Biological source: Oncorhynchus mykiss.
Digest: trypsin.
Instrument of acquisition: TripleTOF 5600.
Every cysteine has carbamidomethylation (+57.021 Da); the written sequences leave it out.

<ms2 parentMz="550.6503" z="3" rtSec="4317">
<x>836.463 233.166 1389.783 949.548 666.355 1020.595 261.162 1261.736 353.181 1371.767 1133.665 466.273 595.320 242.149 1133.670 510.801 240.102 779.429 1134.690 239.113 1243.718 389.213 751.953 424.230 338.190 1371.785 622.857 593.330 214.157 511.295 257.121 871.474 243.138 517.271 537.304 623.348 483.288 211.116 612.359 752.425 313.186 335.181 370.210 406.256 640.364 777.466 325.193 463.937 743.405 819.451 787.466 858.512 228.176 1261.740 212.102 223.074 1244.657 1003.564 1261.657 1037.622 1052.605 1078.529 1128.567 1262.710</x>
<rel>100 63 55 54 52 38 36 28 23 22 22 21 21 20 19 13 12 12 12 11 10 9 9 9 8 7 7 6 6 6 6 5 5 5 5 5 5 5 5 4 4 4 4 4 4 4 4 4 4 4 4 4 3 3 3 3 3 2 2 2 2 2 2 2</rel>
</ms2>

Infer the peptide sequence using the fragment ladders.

Precursor m/z 550.6503, charge 3+, neutral mass 1648.929 Da.

y series, C-terminal end first, starting from the mass of water plus a proton (19.018):
y? 466.273: +447.255 = an open gap
y? 595.320: +129.047 = E
y? 666.355: +71.035 = A
y? 779.429: +113.074 = L/I
y? 836.463: +57.034 = G
y? 949.548: +113.085 = L/I
y? 1020.595: +71.047 = A
y? 1133.670: +113.075 = L/I
y? 1261.736: +128.066 = Q
y? 1389.783: +128.047 = Q
Going from the last y ion to the whole peptide (MH+): 260.15 = a gap that could be F + L/I

Reading the b ions from the N-terminus, with a proton (1.007) as the start:
b2 261.162: +260.155 = a gap that could be F + L/I
b3 389.213: +128.051 = Q
b4 517.271: +128.058 = Q

These singly charged ions give only part of the sequence: [gap 260.155]QQLALGLAE[gap 447.255]. Each L may be isoleucine.

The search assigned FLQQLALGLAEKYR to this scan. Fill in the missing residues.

FL accounts for the 260.155 gap (calc. 260.152).
KYR accounts for the 447.255 gap (calc. 447.259).
Its calculated mass is 1648.930 Da, and the precursor gives 1648.929.

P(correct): 99%
Assigned peaks: 214.157 -> LQ-CO internal, 233.166 -> a2, 242.149 -> LQ internal, 261.162 -> b2, 313.186 -> QLA internal, 370.210 -> LQQ internal, 389.213 -> b3, 463.937 -> y12(3+), 466.273 -> y3, 510.801 -> y9(2+), 517.271 -> b4, 595.320 -> y4, 612.359 -> b5-H2O, 622.857 -> y11-NH3(2+), 666.355 -> y5, 751.953 -> y13(2+), 779.429 -> y6, 819.451 -> y7-NH3, 836.463 -> y7, 949.548 -> y8, 1003.564 -> y9-NH3, 1020.595 -> y9, 1037.622 -> b10-H2O, 1133.670 -> y10, 1243.718 -> y11-H2O, 1261.736 -> y11, 1371.767 -> y12-H2O, 1389.783 -> y12